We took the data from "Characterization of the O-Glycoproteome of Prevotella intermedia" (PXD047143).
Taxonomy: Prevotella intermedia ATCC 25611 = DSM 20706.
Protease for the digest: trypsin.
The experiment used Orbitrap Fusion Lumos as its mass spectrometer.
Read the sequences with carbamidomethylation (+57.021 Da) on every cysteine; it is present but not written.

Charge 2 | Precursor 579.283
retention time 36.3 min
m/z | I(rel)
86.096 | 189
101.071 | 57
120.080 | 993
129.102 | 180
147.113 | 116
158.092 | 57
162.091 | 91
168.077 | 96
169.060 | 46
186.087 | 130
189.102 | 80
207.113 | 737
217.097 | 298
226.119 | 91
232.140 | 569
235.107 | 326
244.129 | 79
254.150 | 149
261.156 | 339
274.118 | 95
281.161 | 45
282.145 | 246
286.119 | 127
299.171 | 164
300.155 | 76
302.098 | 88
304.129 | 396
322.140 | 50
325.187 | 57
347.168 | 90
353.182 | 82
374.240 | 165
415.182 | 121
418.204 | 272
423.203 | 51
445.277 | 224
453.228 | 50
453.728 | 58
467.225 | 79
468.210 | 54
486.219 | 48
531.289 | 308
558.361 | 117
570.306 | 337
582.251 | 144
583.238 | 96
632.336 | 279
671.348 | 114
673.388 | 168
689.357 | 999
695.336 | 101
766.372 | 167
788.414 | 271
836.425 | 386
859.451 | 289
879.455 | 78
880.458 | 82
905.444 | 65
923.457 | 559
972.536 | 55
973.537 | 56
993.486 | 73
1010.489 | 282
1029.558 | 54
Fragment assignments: y2 at 232.140, y3 at 347.168, y4 at 418.204, y5 at 531.289, y6 at 632.336, y7 at 689.357, y8 at 836.425, y9 at 923.457, y10 at 1010.489, b2 at 235.107, b3 at 322.140, y1-NH3 at 158.092, y7-H2O at 671.348, y9-H2O at 905.444, y9-H2O(2+) at 453.228, b2-H2O at 217.097, b3-H2O at 304.129, a2 at 207.113, internal LAD at 300.155, L/I immonium at 86.096, F immonium at 120.080
Candidate peptides:
#1 FSSFGTLADGR, 0.99
Modifications: none
Elemental formula: C51H76N14O17
Theoretical neutral mass: 1156.5513 Da
Explained intensity: 57%
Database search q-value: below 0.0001
Order taken from the database: G10-R11